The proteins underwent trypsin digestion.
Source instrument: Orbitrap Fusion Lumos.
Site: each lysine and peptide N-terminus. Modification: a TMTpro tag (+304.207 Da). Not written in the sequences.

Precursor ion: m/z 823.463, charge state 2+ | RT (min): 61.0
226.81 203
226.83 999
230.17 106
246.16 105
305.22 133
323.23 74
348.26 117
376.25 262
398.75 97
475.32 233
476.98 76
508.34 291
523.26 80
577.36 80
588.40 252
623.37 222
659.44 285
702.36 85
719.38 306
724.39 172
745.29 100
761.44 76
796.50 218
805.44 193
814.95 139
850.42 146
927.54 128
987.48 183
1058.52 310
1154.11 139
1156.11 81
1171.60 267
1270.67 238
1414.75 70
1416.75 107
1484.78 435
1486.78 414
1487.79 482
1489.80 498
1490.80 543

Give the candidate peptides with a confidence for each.
AVLAHMPVYQGR
Reliability: 99%

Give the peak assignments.
cleaved tag	305.22
a1	348.26
b1	376.25
b2	475.32
y4	523.26
b3	588.40
b4	659.44
y6-NH3	702.36
y6	719.38
b5	796.50
prec-NH3²⁺	814.95
y7	850.42
b6	927.54
y8	987.48
y9	1058.52
y10	1171.60
y11	1270.67